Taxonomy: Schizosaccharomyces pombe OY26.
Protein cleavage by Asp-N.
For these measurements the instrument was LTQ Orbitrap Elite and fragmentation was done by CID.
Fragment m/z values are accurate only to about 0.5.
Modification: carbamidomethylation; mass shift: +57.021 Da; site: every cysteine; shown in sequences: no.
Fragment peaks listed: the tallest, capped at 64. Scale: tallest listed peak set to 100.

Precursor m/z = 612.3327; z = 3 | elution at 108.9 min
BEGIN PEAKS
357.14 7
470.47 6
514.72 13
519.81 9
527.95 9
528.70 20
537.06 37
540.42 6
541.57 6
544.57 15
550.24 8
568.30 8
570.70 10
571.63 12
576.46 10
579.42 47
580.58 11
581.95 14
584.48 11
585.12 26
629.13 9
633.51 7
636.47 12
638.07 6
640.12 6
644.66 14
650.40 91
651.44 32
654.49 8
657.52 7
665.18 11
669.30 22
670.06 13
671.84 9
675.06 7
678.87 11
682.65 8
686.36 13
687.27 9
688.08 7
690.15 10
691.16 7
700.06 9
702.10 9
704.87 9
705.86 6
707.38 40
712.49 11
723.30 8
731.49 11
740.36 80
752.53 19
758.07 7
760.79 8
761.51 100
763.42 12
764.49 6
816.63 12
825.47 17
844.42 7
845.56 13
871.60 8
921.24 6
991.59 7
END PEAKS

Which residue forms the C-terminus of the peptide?
That is lysine (K).

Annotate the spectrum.
579.42 → y5
650.40 → y6
763.42 → y7
991.59 → y9
731.49 → b6
844.42 → b7
537.06 → b9^2+
629.13 → b11^2+
584.48 → b10-H2O^2+
580.58 → y5 iso1
651.44 → y6 iso1
764.49 → y7 iso1

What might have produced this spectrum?
1. DAQFRILNNLASTMLK (99%)

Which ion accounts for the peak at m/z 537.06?
The identity of the m/z 537.06 peak is b9^2+: the first 9 residues (DAQFRILNN), charge 2+.